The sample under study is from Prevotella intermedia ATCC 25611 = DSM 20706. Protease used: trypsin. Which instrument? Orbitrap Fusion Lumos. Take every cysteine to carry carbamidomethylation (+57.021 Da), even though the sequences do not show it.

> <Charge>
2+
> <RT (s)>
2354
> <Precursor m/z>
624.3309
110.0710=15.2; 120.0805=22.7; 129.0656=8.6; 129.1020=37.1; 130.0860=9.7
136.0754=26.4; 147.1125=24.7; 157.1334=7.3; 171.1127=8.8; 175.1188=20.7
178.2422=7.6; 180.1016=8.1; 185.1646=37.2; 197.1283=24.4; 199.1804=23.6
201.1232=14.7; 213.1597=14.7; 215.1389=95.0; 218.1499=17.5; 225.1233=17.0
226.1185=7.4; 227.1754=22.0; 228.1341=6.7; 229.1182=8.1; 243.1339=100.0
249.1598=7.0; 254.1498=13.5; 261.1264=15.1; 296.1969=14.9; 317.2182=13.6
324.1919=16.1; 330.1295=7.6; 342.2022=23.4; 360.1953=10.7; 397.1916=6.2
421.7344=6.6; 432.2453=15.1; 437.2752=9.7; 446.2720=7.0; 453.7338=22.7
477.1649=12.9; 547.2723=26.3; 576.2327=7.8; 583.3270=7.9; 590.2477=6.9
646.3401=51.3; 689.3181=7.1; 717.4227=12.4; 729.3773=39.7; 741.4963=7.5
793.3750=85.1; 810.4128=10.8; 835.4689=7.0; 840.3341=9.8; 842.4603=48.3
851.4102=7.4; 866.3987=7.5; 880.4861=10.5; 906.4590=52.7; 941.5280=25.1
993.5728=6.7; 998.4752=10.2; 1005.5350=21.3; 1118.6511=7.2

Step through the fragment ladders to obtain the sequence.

At charge 2+, a precursor m/z of 624.3309 gives a neutral mass of 1246.647 Da.

Series: y; read from: C-terminus; start: water plus a proton (19.018):
y1 147.1125: +128.0947 = K
y2 218.1499: +71.0374 = A
y3 317.2182: +99.0683 = V
y4 432.2453: +115.0271 = D
y5 547.2723: +115.0270 = D
y6 646.3401: +99.0678 = V
y7 793.3750: +147.0349 = M(+15.99)
y8 906.4590: +113.0840 = L/I
y9 1005.5350: +99.0760 = V
Final y -> MH+: 242.12 = a gap, perhaps E + L/I, or K + N, or N + Q

b-ion ladder, read starting at the N-terminus, from a single proton (1.007):
b2 243.1339: +242.1266 = a gap, perhaps E + L/I, or K + N
b3 342.2022: +99.0683 = V

Putting the steps together: [242.1266 Da]VLM(+15.99)VDDVAK. This is not a full sequence. L is written for L/I.

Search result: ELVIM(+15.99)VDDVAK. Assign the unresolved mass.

The gap of 242.1266 is EL, calculated 242.127.
Calculated mass 1246.648 Da; observed 1246.647 Da.

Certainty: 99%
Assignments:
129.1020: y1-H2O
130.0860: y1-NH3
147.1125: y1
171.1127: internal-VA
185.1646: internal-LV-CO
201.1232: y2-NH3
213.1597: internal-LV
215.1389: a2
218.1499: y2
225.1233: b2-H2O
243.1339: b2
261.1264: internal-IM(+15.99)
317.2182: y3
324.1919: b3-H2O
330.1295: internal-VDD
342.2022: b3
360.1953: internal-VIM(+15.99)
397.1916: y7++
421.7344: y8-CH4SO++
432.2453: y4
437.2752: b4-H2O
453.7338: y8++
477.1649: internal-M(+15.99)VDD
547.2723: y5
646.3401: y6
729.3773: y7-CH4SO
793.3750: y7
842.4603: y8-CH4SO
906.4590: y8
941.5280: y9-CH4SO
1005.5350: y9